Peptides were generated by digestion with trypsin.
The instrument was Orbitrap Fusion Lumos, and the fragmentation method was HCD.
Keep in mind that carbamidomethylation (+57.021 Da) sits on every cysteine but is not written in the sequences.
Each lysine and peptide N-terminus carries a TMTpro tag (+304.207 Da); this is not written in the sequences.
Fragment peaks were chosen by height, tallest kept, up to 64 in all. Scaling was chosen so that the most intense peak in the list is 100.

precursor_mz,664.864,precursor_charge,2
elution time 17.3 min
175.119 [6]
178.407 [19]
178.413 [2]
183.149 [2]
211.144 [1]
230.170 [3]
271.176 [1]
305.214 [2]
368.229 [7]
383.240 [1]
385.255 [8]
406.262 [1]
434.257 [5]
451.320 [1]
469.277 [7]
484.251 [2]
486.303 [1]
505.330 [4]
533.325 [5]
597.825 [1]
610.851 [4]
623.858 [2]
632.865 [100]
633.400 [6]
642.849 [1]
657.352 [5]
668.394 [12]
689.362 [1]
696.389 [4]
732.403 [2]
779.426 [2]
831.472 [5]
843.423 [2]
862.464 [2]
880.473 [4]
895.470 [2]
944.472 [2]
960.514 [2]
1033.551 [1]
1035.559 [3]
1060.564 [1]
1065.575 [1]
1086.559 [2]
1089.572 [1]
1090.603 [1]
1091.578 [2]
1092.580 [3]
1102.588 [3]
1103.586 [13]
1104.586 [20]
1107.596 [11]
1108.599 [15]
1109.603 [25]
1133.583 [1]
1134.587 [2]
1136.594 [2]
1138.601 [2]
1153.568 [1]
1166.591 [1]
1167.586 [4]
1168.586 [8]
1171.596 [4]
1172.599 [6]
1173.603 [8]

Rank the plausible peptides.
EVYM[Oxidation]TPLR
Conf.: 99%
Other contenders: none

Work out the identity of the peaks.
175.119 y1, 271.176 y2-NH3, 305.214 whole tag, 368.229 y3-NH3, 385.255 y3, 406.262 a1, 434.257 b1, 469.277 y4-NH3, 486.303 y4, 505.330 a2, 533.325 b2, 632.865 p-CH4SO^2, 668.394 a3, 696.389 b3, 732.403 y6-CH4SO, 779.426 b4-CH4SO, 831.472 y7-CH4SO, 843.423 b4, 880.473 b5-CH4SO, 895.470 y7, 944.472 b5, 1090.603 b7-CH4SO, 1136.594 b7-H2O

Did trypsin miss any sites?
Zero missed sites.